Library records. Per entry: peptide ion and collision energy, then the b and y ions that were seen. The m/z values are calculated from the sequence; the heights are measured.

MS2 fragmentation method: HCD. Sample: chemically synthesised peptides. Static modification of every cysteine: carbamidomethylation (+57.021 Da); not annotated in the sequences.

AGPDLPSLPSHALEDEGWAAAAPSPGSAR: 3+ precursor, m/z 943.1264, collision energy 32
175.119 6 y(1)
226.119 2 b(3)
244.135 1 y(5)^2
246.156 1 y(2)
336.177 4 y(7)^2
341.146 15 b(4)
371.696 1 y(8)^2
390.210 1 y(4)
454.230 16 b(5)
487.262 13 y(5)
551.282 1 b(6)
574.294 5 y(6)
638.314 2 b(7)
671.347 100 y(7)
693.357 1 b(14)^2
742.384 43 y(8)
751.398 4 b(8)
813.421 44 y(9)
843.902 2 b(17)^2
848.451 1 b(9)
884.458 46 y(10)
936.942 2 b(18)^2
946.948 2 y(19)^2
955.496 35 y(11)
972.460 4 b(19)^2
990.464 1 y(20)^2
1007.979 3 b(20)^2
1038.990 7 y(21)^2
1043.497 1 b(21)^2
1072.542 2 b(11)
1095.532 2 y(22)^2
1141.575 5 y(12)
1143.579 1 b(12)
1187.575 16 y(24)^2
1198.596 7 y(13)
1256.663 2 b(13)
1327.639 3 y(14)
1385.706 2 b(14)
1442.666 3 y(15)
1500.733 1 b(15)
1571.708 2 y(16)
1629.776 1 b(16)
1684.792 2 y(17)
1686.797 3 b(17)
1755.830 2 y(18)

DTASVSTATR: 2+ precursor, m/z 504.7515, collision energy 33
175.119 9 y(1)
217.082 30 b(2)
276.167 3 y(2)
288.119 6 b(3)
347.204 6 y(3)
375.151 7 b(4)
448.251 18 y(4)
535.283 100 y(5)
634.352 45 y(6)
721.384 90 y(7)
792.421 64 y(8)

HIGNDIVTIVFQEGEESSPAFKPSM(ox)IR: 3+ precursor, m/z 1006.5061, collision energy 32
175.119 13 y(1)
251.150 65 b(2)
288.203 4 y(2)
308.172 2 b(3)
374.213 3 y(6)^2
375.201 10 b(7)^2
422.215 6 b(4)
425.725 11 b(8)^2
482.267 11 b(9)^2
522.270 3 y(4)
531.792 49 y(9)^2
531.801 49 b(10)^2
537.242 25 b(5)
575.308 8 y(10)^2
605.335 4 b(11)^2
618.824 10 y(11)^2
619.323 81 y(5)
650.326 23 b(6)
733.886 3 b(13)^2
747.418 21 y(6)
749.394 39 b(7)
776.377 11 y(14)^2
840.898 5 y(15)^2
850.442 25 b(8)
894.487 9 y(7)
904.928 5 y(16)^2
963.526 47 b(9)
965.524 8 y(8)
978.462 10 y(17)^2
978.471 10 b(18)^2
1027.996 8 y(18)^2
1062.576 100 y(9)
1062.594 100 b(10)
1084.538 3 y(19)^2
1135.062 8 y(20)^2
1136.050 5 b(21)^2
1149.609 12 y(10)
1184.596 6 y(21)^2
1209.663 17 b(11)
1236.641 12 y(11)
1241.138 3 y(22)^2
1337.721 10 b(12)
1365.658 9 b(25)^2
1365.683 9 y(12)
1466.764 6 b(13)
1551.747 10 y(14)
1652.828 5 b(15)
1680.790 6 y(15)
1955.917 4 y(17)
1955.935 4 b(18)

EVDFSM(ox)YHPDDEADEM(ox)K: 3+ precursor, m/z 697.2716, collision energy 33
147.113 21 y(1)
229.118 26 b(2)
294.148 36 y(2)
344.145 8 b(3)
423.191 18 y(3)
533.206 15 y(9)^2
538.218 12 y(4)
601.735 21 y(10)^2
609.255 12 y(5)
683.267 17 y(11)^2
725.281 14 b(6)
738.297 13 y(6)
756.784 22 y(12)^2
800.301 100 y(13)^2
853.324 8 y(7)
873.835 19 y(14)^2
931.348 31 y(15)^2
968.351 7 y(8)
1065.404 91 y(9)
1202.463 10 y(10)

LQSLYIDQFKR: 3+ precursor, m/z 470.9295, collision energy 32
175.119 26 y(1)
225.645 1 y(3)^2
242.150 29 b(2)
289.674 2 y(4)^2
303.214 9 y(2)
329.182 9 b(3)
347.188 11 y(5)^2
403.730 20 y(6)^2
442.266 1 b(4)
450.282 17 y(3)
485.261 49 y(7)^2
541.803 11 y(8)^2
578.341 46 y(4)
585.319 17 y(9)^2
605.329 1 b(5)
649.349 2 y(10)^2
693.368 100 y(5)
806.452 67 y(6)
969.515 58 y(7)
1082.599 5 y(8)
1169.631 2 y(9)

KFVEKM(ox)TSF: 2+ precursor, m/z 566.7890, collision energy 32
166.086 53 y(1)
253.118 60 y(2)
276.171 41 b(2)
354.166 13 y(3)
375.239 33 b(3)
440.733 14 b(7)^2
484.250 23 b(8)^2
501.201 17 y(4)
504.282 54 b(4)
629.296 53 y(5)
632.377 30 b(5)
758.339 57 y(6)
779.412 10 b(6)
857.407 100 y(7)
880.460 16 b(7)
1004.476 69 y(8)

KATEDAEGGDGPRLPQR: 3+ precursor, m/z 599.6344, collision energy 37
175.119 12 y(1)
200.139 6 b(2)
200.619 1 y(3)^2
257.161 1 y(4)^2
301.187 2 b(3)
303.178 1 y(2)
383.738 2 y(6)^2
400.230 11 y(3)
412.248 100 y(7)^2
430.230 1 b(4)
469.762 1 y(8)^2
498.273 1 y(9)^2
513.314 6 y(4)
526.783 15 y(10)^2
545.257 2 b(5)
591.305 6 y(11)^2
616.294 1 b(6)
626.823 33 y(12)^2
642.794 1 b(13)^2
684.337 19 y(13)^2
699.336 1 b(14)^2
745.336 1 b(7)
748.858 12 y(14)^2
766.468 1 y(6)
799.382 36 y(15)^2
823.490 5 y(7)
834.900 35 y(16)^2
859.379 1 b(9)
974.406 3 b(10)
1252.639 1 y(12)
1494.718 1 b(15)

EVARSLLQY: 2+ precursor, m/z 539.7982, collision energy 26
182.081 100 y(1)
229.118 13 b(2)
300.155 1 b(3)
310.140 50 y(2)
328.690 5 b(6)^2
385.232 12 b(7)^2
423.224 9 y(3)
449.261 29 b(8)^2
456.257 5 b(4)
475.277 1 y(8)^2
536.308 1 y(4)
543.289 2 b(5)
623.340 1 y(5)
656.373 32 b(6)
769.457 97 b(7)
779.441 3 y(6)
850.478 21 y(7)
897.515 55 b(8)
949.547 1 y(8)